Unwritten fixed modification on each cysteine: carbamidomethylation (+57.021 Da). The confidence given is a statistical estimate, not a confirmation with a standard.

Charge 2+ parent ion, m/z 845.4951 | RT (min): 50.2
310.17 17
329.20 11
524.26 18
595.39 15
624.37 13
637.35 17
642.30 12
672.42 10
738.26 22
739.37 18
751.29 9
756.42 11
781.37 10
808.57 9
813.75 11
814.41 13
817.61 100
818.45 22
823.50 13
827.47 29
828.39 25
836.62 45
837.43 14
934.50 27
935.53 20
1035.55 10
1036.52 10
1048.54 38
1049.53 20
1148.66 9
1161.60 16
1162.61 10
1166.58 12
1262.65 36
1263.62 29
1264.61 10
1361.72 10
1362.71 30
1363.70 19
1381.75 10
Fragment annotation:
310.17 → y(2)
329.20 → b(3)
524.26 → y(4)
624.37 → b(6)-H2O
637.35 → y(5)
642.30 → b(6)
756.42 → b(7)
836.62 → precursor-H2O(2+)
837.43 → y(7)
934.50 → y(8)
935.53 → y(8) iso1
1035.55 → b(10)-H2O
1036.52 → b(10)-NH3
1048.54 → y(9)
1049.53 → y(9) iso1
1148.66 → b(11)-H2O
1161.60 → y(10)
1162.61 → y(10) iso1
1166.58 → b(11)
1262.65 → y(11)
1263.62 → y(11) iso1
1361.72 → y(12)
1362.71 → b(13)-H2O
Interpretation: TNLVTINPSIITLKY - confident, 99%
Modified residues: none
Elemental formula: C78H132N18O23
Backbone bonds with an ion: 9 of 14
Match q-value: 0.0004
Observed mass: 1688.976 Da
Cleavage: one end was not made by the enzyme
Order not shown by the fragments: T1-L3, S9-I10, T12-L13, K14-Y15

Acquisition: The instrument in this experiment was Orbitrap Fusion ETD; ions were fragmented by CID. Fragments were measured at unit resolution, so match them within 0.5 m/z. The sample consists of synthetic peptides.